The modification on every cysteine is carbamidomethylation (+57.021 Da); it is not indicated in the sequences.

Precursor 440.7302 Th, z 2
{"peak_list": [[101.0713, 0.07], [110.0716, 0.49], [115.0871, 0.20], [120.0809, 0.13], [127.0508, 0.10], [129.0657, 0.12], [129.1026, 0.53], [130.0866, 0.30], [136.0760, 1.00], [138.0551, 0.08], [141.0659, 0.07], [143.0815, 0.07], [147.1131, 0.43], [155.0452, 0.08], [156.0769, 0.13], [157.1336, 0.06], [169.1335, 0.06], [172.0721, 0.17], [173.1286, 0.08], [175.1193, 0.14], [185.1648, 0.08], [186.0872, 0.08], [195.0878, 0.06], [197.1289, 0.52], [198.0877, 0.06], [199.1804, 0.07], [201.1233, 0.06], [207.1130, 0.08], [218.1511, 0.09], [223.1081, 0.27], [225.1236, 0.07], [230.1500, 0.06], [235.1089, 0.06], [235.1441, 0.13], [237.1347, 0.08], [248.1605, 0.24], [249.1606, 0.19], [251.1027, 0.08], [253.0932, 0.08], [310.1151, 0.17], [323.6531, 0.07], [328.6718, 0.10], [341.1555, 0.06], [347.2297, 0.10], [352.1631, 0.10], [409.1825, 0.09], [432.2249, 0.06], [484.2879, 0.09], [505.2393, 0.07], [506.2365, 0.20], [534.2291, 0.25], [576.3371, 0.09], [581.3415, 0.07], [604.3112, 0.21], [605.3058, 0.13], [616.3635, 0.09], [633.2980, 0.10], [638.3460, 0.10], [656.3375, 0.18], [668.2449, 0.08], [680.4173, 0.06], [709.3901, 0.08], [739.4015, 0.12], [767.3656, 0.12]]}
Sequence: (pyro)-QIGDHVTK, 0.99
Molecular formula: C38H61N11O13
Monoisotopic mass: 879.4450 Da
Precursor error: +0.9 ppm
Matched intensity: 45%
Backbone bonds with an ion: 5 of 7
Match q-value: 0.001
Explained peaks: 101.0713 (immonium Q), 110.0716 (immonium H), 129.1026 (y1-H2O), 130.0866 (y1-NH3), 147.1131 (y1), 197.1289 (a2), 207.1130 (b2-H2O), 225.1236 (b2), 230.1500 (y2-H2O), 248.1605 (y2), 310.1151 (int GDH), 328.6718 (y6²⁺), 347.2297 (y3), 352.1631 (int DHV), 409.1825 (int GDHV), 484.2879 (y4), 506.2365 (a5), 534.2291 (b5), 605.3058 (a6), 633.2980 (b6), 656.3375 (y6)

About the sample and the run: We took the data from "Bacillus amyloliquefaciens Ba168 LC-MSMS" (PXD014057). Taxon: Bacillus amyloliquefaciens. Experimental condition: strain: Ba168 (CGMCC 6462); material: culture supernatant proteins; medium: inorganic nitrogen medium (glucose, ammonium sulfate); time: 72 h; extract: ammonium sulfate precipitate, tryptic digest. Digestion: trypsin. Mass spectrometer: Q Exactive.